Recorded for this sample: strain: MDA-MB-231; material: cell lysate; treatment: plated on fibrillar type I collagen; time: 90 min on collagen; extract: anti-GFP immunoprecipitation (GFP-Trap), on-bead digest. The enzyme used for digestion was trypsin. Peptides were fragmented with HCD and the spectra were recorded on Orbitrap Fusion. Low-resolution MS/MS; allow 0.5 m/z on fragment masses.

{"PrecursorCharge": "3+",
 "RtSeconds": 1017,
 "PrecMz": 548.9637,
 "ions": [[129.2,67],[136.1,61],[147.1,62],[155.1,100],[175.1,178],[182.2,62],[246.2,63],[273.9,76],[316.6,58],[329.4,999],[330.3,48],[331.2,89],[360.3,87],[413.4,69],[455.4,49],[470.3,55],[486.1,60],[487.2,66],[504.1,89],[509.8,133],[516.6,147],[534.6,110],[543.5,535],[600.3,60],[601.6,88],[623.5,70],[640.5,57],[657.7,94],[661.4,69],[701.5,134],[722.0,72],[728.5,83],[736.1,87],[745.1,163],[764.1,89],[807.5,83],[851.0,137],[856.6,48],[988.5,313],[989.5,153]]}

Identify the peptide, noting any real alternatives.
RNESLTATDGLRGVR 0.99

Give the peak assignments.
y1 = 175.1; y3 = 331.2; y6++ = 329.4; y12++ = 623.5; y14++ = 745.1; b2++ = 136.1; b6 = 701.5; b9 = 988.5; y6-NH3 = 640.5; a1 = 129.2; b12++ or y6 = 657.7; b14++ or y14-H2O++ = 736.1; b9 isotope = 989.5

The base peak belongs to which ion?
m/z 329.4 represents y6++, namely the last 6 residues (GLRGVR), charge 2+.

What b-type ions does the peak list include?
b2, b6 and b9.

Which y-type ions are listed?
y1, y3, y6, y12 and y14.

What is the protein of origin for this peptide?
SH3 and PX domain-containing protein 2A (SH3PXD2A, Q5TCZ1), residues 999 to 1013.